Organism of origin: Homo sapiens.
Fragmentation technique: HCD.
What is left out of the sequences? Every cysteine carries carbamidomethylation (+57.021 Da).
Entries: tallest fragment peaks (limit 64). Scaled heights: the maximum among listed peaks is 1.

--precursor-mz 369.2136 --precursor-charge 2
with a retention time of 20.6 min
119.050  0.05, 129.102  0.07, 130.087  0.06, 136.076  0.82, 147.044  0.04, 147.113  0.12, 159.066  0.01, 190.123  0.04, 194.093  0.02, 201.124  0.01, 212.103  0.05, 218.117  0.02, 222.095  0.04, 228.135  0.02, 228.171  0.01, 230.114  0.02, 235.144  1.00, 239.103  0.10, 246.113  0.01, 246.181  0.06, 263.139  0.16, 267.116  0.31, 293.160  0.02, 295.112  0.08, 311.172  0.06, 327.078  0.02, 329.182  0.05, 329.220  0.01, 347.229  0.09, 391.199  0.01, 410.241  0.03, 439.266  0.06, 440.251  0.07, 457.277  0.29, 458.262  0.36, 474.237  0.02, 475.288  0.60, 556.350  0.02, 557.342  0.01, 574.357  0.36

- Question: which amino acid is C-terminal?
  Lysine, symbol K.

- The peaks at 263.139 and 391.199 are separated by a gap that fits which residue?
  Gap 128.060: glutamine (Q), residue mass 128.059.

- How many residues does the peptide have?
  A total of 6 residues.

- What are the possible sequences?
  {"YVQTVK": "99%"}

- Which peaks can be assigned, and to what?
  a2	235.14
immonium Y	136.08
y4	475.29
y5	574.36
y4-NH3	458.26
y4-H2O	457.28
b2	263.14
y1	147.11
y3	347.23
y1-H2O	129.10
y2	246.18
internal VQT-H2O	311.17
y1-NH3	130.09
internal QT-H2O	212.10
internal VQT	329.18
internal QT	230.11
b4-H2O	474.24
internal VQ	228.14
y5-H2O	556.35
y3-H2O	329.22
b3	391.20
internal TV	201.12
y2-H2O	228.17

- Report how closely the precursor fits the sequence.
  Theory gives m/z 369.2132; the error is then +1.0 ppm.

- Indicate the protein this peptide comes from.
  Annexin A1 (ANXA1, P04083), residues 21 to 26.